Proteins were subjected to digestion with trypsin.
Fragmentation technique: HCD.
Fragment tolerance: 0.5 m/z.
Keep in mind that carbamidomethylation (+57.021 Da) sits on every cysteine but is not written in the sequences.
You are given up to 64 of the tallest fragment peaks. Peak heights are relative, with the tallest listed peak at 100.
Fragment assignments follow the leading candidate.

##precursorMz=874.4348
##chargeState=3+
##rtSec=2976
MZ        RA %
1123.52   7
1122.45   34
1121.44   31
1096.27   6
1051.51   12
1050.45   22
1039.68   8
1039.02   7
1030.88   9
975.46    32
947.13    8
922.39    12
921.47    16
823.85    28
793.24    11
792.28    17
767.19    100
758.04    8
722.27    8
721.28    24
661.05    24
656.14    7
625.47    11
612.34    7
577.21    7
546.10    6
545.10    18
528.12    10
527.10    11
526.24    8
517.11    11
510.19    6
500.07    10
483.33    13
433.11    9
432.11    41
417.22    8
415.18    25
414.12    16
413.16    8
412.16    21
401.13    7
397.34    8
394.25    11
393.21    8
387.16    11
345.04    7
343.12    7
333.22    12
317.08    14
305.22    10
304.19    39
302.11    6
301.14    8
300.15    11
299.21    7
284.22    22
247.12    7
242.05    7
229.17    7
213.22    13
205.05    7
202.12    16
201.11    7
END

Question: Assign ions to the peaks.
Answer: [(393.21, "y3+ +AFR"), (577.21, "y5+ +AI"), (721.28, "y7+ +GS"), (792.28, "y8+ +A"), (921.47, "y9+ +E"), (1050.45, "y10+ +E"), (1121.44, "y11+ +A"), (625.47, "y12++ +K"), (417.22, "y12+++"), (661.05, "y13++ +A"), (767.19, "y15++ +PD"), (823.85, "y16++ +I"), (975.46, "y19++ +GFV"), (1039.02, "y20++ +Q"), (202.12, "b2+ +SN"), (317.08, "b3+ +D"), (432.11, "b4+ +D"), (545.10, "b5+ +L"), (304.19, "y2-H2O+"), (758.04, "y15-H2O++"), (414.12, "b4-H2O+"), (527.10, "b5-H2O+"), (656.14, "b6-NH3+"), (433.11, "b4+ isotope"), (546.10, "b5+ isotope"), (722.27, "y7+ isotope"), (1051.51, "y10+ isotope")]

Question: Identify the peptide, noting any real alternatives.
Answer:
1. SNDDLQGFVIPDAKAEEAGSAIAFR, probability 0.99

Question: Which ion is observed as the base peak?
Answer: The peak at m/z 767.19 is the ion y15++, which here means the last 15 residues (PDAKAEEAGSAIAFR), charge 2+.

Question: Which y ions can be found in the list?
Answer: y3, y5, y7, y8, y9, y10, y11, y12, y13, y15, y16, y19 and y20.

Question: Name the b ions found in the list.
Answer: b2, b3, b4 and b5.